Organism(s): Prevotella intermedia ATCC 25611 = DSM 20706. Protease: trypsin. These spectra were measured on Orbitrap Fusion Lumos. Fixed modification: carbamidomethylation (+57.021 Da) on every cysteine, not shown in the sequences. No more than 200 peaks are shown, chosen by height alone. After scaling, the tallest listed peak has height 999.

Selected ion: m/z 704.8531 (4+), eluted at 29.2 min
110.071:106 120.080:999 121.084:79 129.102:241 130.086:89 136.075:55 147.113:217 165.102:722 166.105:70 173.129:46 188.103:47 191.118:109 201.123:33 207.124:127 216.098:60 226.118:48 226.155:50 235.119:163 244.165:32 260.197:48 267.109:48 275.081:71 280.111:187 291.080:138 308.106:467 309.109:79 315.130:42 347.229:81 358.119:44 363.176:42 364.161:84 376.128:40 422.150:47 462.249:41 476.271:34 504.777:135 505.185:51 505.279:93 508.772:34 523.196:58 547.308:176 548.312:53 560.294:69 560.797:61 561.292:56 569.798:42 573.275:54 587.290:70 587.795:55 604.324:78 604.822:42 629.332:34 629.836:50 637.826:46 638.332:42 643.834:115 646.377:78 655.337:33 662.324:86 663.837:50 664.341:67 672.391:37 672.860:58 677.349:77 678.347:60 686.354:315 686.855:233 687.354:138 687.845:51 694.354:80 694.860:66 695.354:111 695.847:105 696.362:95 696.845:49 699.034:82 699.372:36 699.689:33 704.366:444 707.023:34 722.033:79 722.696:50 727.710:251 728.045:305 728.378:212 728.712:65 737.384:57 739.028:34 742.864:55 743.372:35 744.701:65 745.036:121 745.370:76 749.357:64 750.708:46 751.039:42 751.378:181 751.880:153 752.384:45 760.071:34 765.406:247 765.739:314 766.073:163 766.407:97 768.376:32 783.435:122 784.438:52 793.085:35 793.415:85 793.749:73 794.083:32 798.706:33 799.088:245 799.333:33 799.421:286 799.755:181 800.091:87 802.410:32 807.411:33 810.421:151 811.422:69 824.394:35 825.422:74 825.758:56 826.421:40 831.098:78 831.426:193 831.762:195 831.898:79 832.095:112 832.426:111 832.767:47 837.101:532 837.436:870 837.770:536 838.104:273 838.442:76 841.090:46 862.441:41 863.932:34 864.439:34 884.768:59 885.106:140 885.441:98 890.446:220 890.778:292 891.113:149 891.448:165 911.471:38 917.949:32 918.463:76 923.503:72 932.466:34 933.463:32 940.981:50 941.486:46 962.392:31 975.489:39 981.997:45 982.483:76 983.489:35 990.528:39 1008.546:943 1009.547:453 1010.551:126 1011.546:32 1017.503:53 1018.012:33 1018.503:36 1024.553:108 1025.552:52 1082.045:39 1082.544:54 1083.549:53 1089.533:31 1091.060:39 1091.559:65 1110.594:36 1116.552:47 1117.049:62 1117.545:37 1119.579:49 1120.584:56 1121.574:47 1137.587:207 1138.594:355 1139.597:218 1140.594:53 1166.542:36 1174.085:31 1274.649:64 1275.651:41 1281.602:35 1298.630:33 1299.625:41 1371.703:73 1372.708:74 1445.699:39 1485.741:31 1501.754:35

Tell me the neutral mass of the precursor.
M = (m/z − 1.00728) × 4 = 2815.383 Da.

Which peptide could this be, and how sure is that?
1. FCNTLSGRPNALNPHEPQHVAESIK (0.99)

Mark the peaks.
  120.080 imm F
  1008.546 y9+
  837.436 y23+++ iso1
  837.770 y23+++ iso2
  837.101 y23+++
  308.106 b2+
  1009.547 y9+ iso1
  1138.594 y21-H2O++
  686.354 y12++
  765.739 y21+++ iso1
  728.045 y20+++ iso1
  890.778 y24+++ iso1
  799.421 y22+++ iso1
  838.104 y23+++ iso3
  727.710 y20+++
  765.406 y21+++
  799.088 y22+++
  129.102 y1-H2O+
  686.855 y12++ iso1
  890.446 y24+++
  147.113 y1+
  728.378 y20+++ iso2
  1137.587 y10+
  280.111 a2+
  799.755 y22+++ iso2
  547.308 y5+
  891.448 y24+++ iso3
  235.119 int PH
  766.073 y21+++ iso2
  891.113 y24+++ iso2
  687.354 y12++ iso2
  504.777 y9++
  207.124 int PH-CO
  1010.551 y9+ iso2
  783.435 y7+
  110.071 imm H
  766.407 y21+++ iso3
  505.279 y9++ iso1
  130.086 y1-NH3+
  800.091 y22+++ iso3
  662.324 int PQHVAE
  364.161 int PHE
  347.229 y3+
  309.109 b2+ iso1
  831.898 b15-NH3++
  121.084 imm F iso1
  646.377 y6+
  677.349 y12-H2O++
  1372.708 y12+ iso1
  1371.703 y12+
  275.081 int CN
  560.294 y10-H2O++
  728.712 y20+++ iso3
  1091.559 y20++ iso1
  1274.649 y11+
  560.797 y10-H2O++ iso1
  216.098 int NT
  523.196 b4+
  1120.584 y10-H2O+ iso1
  548.312 y5+ iso1
  784.438 y7+ iso1
  505.185 b4-H2O+
  940.981 y17++
  1119.579 y10-H2O+
  267.109 int HE
  260.197 y2+
  226.118 int PQ
  422.150 b3+
  188.103 int NT-CO
  941.486 y17++ iso1
  637.826 y11++
  173.129 int LS-CO
  358.119 int CNT-H2O
  638.332 y11++ iso1
  363.176 int PQH
  1275.651 y11+ iso1
  462.249 int LNPH
  376.128 int CNT
  1091.060 y20++
  990.528 y9-H2O+
  1445.699 b13+
  932.466 y17-NH3++
  476.271 y4+
  201.123 int LS
  1011.546 y9+ iso3
  1485.741 y13+